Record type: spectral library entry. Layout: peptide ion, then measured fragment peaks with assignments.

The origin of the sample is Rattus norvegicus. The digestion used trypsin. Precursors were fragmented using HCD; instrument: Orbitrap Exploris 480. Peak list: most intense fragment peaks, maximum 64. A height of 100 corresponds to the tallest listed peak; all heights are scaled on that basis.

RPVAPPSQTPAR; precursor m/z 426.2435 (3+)
110.071 : 23
120.081 : 19
129.102 : 27
130.086 : 9
136.076 : 16
147.113 : 13
157.097 : 10 PS-CO internal
172.109 : 7 y3^2+
175.119 : 26 y1
185.092 : 5 PS internal
185.165 : 19
213.088 : 5
213.159 : 5
237.123 : 12
251.151 : 8
261.164 : 19 b5^2+
264.135 : 4
265.068 : 31
275.126 : 6
284.172 : 5
326.184 : 6 y3-NH3
343.209 : 27 y3
344.203 : 6 b7-H2O^2+
349.205 : 5
352.715 : 5
353.229 : 8 b3
355.215 : 9
367.132 : 7
369.703 : 6 y7-H2O^2+
376.135 : 47
377.134 : 6
390.152 : 7
396.271 : 13 a4
408.237 : 4
409.232 : 7
418.226 : 9 y8-H2O^2+
420.240 : 11 precursor-H2O^3+
424.266 : 100 b4
444.257 : 20 y4
459.210 : 8
487.201 : 14
521.321 : 10 b5
539.185 : 6
554.302 : 5 y5-H2O
555.290 : 7 y5-NH3
572.310 : 13 y5
574.294 : 7
585.303 : 6
586.298 : 7
626.364 : 8
638.283 : 19
641.337 : 11 y6-H2O
642.331 : 4
654.215 : 7
659.346 : 17 y6
669.325 : 4
670.336 : 4
687.392 : 7 b7-H2O
697.397 : 17
704.339 : 9
705.415 : 5
738.393 : 13 y7-H2O
751.254 : 5
756.403 : 12 y7
Confidence in the match: confident

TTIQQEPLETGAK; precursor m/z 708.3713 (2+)
110.071 : 30
129.102 : 26 y1-H2O
130.086 : 17 y1-NH3
133.061 : 19
136.076 : 14
147.112 : 24 y1
165.069 : 14
166.086 : 99
175.122 : 29
183.112 : 14
185.092 : 30 b2-H2O
203.102 : 47 b2
230.085 : 24
234.108 : 21
242.150 : 28
243.108 : 26
247.111 : 60
252.109 : 18
276.099 : 17
298.175 : 34 b3-H2O
314.181 : 14
342.176 : 14
359.240 : 12
375.169 : 15
376.220 : 27 y4
505.264 : 14 y5
519.259 : 24
522.304 : 16
541.779 : 41 y10-H2O^2+
542.273 : 20 y10-NH3^2+
571.773 : 13
658.802 : 12
664.364 : 39
667.314 : 15
675.837 : 26
676.322 : 40
690.357 : 38
691.335 : 14
699.325 : 13
699.861 : 14 precursor-NH3^2+
715.397 : 100 y7
779.406 : 14
826.422 : 16 y8-H2O
831.404 : 14
844.437 : 63 y8
849.435 : 15
866.427 : 29
892.429 : 14
953.470 : 53
955.471 : 41 y9-NH3
972.496 : 81 y9
978.479 : 40
1040.500 : 73
1077.561 : 47
1082.501 : 30
1083.529 : 46 y10-NH3
1100.551 : 47 y10
1101.568 : 21
1142.537 : 13
1151.534 : 25
1166.574 : 39
1168.560 : 98
1213.656 : 17 y11
1214.639 : 13
Confidence in the match: confident

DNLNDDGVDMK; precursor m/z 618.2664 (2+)
110.071 : 24
120.081 : 10
129.102 : 80 y1-H2O
130.087 : 19 y1-NH3
133.061 : 30
136.075 : 22
147.113 : 49 y1
157.108 : 10
175.119 : 36
185.055 : 12
185.165 : 17
187.144 : 21
202.082 : 14 a2
203.121 : 20
212.066 : 12 b2-H2O
213.050 : 12 b2-NH3
215.140 : 17
230.077 : 100 b2
233.130 : 10
243.134 : 11
276.155 : 13
278.152 : 32 y2
298.141 : 10
326.136 : 9 b3-NH3
330.165 : 20
343.161 : 15 b3
360.158 : 14
391.182 : 13
393.180 : 27 y3
472.207 : 9
502.745 : 59
525.752 : 9
549.271 : 29 y5
586.308 : 23
586.802 : 14
600.300 : 35
601.283 : 56
608.831 : 24
609.328 : 61
664.292 : 21 y6
665.325 : 40
779.323 : 37 y7
780.338 : 13
793.415 : 10
806.384 : 10
833.419 : 9
834.421 : 15
875.394 : 9
876.342 : 15 y8-NH3
878.430 : 13
893.366 : 68 y8
971.459 : 10
973.548 : 11
975.471 : 14
988.454 : 14
989.454 : 23
990.470 : 10
991.508 : 12
993.462 : 10
1004.479 : 19
1006.456 : 27 y9
1007.484 : 17
1021.521 : 22
1078.566 : 11
Confidence in the match: confident

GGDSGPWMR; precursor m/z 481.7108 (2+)
110.071 : 14
115.050 : 40 b2
115.087 : 10
120.081 : 10
127.050 : 4 SG-H2O internal
129.102 : 17
130.086 : 6
131.081 : 4
136.075 : 17
143.081 : 6
145.060 : 7 SG internal
147.113 : 13
155.081 : 4 GP internal
156.077 : 4
157.060 : 5
158.092 : 16 y1-NH3
159.076 : 4
169.133 : 4
171.112 : 4
173.056 : 8 GD internal
175.071 : 11 DS-CO internal
175.119 : 41 y1
185.056 : 10 DS-H2O internal
185.164 : 5
200.102 : 4
203.066 : 10 DS internal
230.077 : 37 b3
242.077 : 10 GDS-H2O internal
260.088 : 7 GDS internal
271.103 : 5
272.086 : 7
283.174 : 4
284.137 : 5 PW internal
295.149 : 40 y4^2+
299.098 : 10 b4-H2O
306.160 : 23 y2
311.096 : 4
317.109 : 13 b4
321.155 : 5
323.661 : 8 y5^2+
356.118 : 8 b5-H2O
367.176 : 4 y6^2+
374.130 : 5 b5
415.681 : 5 y7-H2O^2+
446.213 : 4
465.206 : 12
472.707 : 6 precursor-H2O^2+
473.221 : 5
492.239 : 16 y3
572.266 : 5 y4-NH3
589.291 : 92 y4
629.283 : 5 y5-NH3
646.312 : 100 y5
682.348 : 6
706.311 : 4
715.335 : 7 y6-H2O
721.343 : 8
733.343 : 68 y6
735.366 : 9
765.370 : 4
806.415 : 7
830.358 : 7 y7-H2O
848.367 : 18 y7
850.434 : 4
Confidence in the match: confident

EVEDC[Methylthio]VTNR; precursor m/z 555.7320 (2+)
110.071 : 4
120.081 : 25
129.066 : 7
129.102 : 9
130.065 : 4
130.086 : 4
132.081 : 4
147.113 : 11
162.091 : 4
175.119 : 6 y1
183.078 : 4
183.113 : 18
187.087 : 5
197.128 : 3
200.103 : 6
201.123 : 27 a2
207.113 : 100
211.108 : 7 b2-H2O
215.139 : 6
219.149 : 20
229.118 : 6 b2
235.108 : 33
245.076 : 4
247.143 : 8
258.145 : 5
260.139 : 22
275.171 : 5
277.118 : 5
288.134 : 10
289.158 : 3 y2
302.113 : 4
318.183 : 5
355.185 : 5
364.150 : 15
369.224 : 6
372.225 : 9
385.218 : 3
386.206 : 5
390.209 : 17 y3
403.162 : 6
403.231 : 5
404.217 : 3
455.168 : 4
489.278 : 9 y4
497.287 : 12
527.331 : 5
532.273 : 8
546.806 : 3
633.320 : 31
638.274 : 14 y5
693.341 : 10
709.363 : 44
729.371 : 4
746.403 : 27
753.300 : 18 y6
765.340 : 3
792.414 : 5
824.389 : 28
857.435 : 10
863.446 : 18
864.494 : 9
875.446 : 38
882.339 : 26 y7
912.410 : 11
Confidence in the match: confident